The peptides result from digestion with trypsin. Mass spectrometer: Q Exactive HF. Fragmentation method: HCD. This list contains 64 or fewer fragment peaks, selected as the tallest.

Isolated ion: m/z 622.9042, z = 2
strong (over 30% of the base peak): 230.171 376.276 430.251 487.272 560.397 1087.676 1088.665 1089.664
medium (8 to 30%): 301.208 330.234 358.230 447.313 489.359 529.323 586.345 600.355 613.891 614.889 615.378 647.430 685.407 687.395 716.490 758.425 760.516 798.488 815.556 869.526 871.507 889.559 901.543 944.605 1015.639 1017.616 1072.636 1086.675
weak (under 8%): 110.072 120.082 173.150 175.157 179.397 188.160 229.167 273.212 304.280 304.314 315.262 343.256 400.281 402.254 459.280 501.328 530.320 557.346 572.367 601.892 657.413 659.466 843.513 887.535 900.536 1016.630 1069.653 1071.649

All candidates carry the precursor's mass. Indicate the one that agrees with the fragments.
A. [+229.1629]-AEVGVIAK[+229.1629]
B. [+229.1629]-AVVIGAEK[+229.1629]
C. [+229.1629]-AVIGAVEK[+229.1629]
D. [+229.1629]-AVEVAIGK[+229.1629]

A.

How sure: 99%
What each peak is: 376.276 -> y1; 447.313 -> y2; 560.397 -> y3; 659.466 -> y4; 330.234 -> y4²⁺; 716.490 -> y5; 815.556 -> y6; 944.605 -> y7; 301.208 -> b1; 430.251 -> b2; 529.323 -> b3; 586.345 -> b4; 685.407 -> b5; 798.488 -> b6; 869.526 -> b7; 273.212 -> a1; 402.254 -> a2; 501.328 -> a3; 657.413 -> a5; 613.891 -> parent-H2O²⁺; 230.171 -> whole tag